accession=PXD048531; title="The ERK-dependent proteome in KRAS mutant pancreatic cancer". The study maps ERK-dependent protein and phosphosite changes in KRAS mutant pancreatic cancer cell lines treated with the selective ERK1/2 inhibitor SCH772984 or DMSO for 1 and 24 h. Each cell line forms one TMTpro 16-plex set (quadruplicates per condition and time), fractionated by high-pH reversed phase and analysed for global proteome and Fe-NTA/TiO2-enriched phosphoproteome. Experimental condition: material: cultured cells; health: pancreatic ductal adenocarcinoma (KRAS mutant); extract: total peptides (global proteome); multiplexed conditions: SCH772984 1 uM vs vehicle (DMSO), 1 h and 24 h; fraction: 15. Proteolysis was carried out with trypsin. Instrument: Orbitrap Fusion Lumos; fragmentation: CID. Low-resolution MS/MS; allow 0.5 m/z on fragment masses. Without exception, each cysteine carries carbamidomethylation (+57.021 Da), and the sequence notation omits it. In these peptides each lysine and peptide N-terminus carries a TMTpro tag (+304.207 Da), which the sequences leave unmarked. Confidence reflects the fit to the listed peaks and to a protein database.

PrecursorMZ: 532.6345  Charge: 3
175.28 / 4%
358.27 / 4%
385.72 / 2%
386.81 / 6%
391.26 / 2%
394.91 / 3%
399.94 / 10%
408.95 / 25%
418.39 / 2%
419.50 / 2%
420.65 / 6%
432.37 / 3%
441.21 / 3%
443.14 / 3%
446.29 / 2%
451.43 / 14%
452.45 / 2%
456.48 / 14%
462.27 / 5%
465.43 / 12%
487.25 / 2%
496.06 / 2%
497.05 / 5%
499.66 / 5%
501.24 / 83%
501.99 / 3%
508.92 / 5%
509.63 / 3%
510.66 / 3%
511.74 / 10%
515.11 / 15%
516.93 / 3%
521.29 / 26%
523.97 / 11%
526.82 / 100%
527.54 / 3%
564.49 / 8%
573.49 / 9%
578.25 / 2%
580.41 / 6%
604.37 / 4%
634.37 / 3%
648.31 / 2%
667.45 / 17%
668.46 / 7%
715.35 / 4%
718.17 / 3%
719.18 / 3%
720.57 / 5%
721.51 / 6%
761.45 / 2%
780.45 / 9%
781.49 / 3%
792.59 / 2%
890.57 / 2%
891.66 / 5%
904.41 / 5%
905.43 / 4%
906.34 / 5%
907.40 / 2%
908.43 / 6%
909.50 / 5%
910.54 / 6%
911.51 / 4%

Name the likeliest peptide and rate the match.
TDGHTLSEK
Conf.: 99%

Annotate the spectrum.
b4^2+: 358.27
b5-H2O^2+: 399.94
b5^2+: 408.95
y1: 451.43
y1 M+1: 452.45
b6-H2O^2+: 456.48
b6^2+: 465.43
y6-H2O^2+ or y6-NH3^2+: 501.24
b7^2+: 508.92
b2: 521.29
p-H2O^3+: 526.82
b8^2+: 573.49
y2: 580.41
y3: 667.45
y3 M+1: 668.46
b4: 715.35
y4: 780.45
y4 M+1: 781.49

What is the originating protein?
CCR4-NOT transcription complex subunit 2 (CNOT2, Q9NZN8), residues 4 to 12.

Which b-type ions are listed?
b2, b4, b5, b6, b7 and b8.

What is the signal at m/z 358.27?
Assignment for m/z 358.27: b4^2+, i.e. the first 4 residues (TDGH), charge 2+.

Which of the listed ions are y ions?
y1, y2, y3 and y4.